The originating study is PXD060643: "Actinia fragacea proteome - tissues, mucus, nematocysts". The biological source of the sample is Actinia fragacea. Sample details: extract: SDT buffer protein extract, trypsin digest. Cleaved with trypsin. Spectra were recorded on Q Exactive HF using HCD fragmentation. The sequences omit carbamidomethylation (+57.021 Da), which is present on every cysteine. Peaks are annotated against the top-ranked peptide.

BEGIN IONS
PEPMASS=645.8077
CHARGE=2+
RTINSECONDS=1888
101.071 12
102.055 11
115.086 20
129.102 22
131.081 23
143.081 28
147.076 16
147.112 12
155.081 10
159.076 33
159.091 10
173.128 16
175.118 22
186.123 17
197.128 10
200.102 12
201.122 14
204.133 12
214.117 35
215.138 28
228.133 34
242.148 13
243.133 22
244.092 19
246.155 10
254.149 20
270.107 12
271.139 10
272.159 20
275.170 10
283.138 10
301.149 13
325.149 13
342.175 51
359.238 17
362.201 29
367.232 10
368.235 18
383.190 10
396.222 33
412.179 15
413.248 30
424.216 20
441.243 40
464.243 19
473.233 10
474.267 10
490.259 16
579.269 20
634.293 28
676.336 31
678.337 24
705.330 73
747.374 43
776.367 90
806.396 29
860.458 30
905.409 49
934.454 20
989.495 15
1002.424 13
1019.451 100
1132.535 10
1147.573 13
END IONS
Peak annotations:
m/z 175.118: y1
m/z 246.155: y2
m/z 359.238: y3
m/z 474.267: y4
m/z 634.293: y5
m/z 705.330: y6
m/z 776.367: y7
m/z 905.409: y8
m/z 1019.451: y9
m/z 1132.535: y10
m/z 159.076: b2
m/z 272.159: b3
m/z 1002.424: y9-NH3
m/z 254.149: b3-H2O
m/z 131.081: a2
m/z 102.055: Imm-E
Match: SAINEAACDIAR
Chance of being right: 99%
Formula: C51H87N17O20S; Matched intensity: 36%; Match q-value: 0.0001; Protein match: Betaine--homocysteine S-methyltransferase 1-like (LOC116294619, A0A6P8HSE7); Specificity: one end was not made by the enzyme; Order taken from the database: S1-A2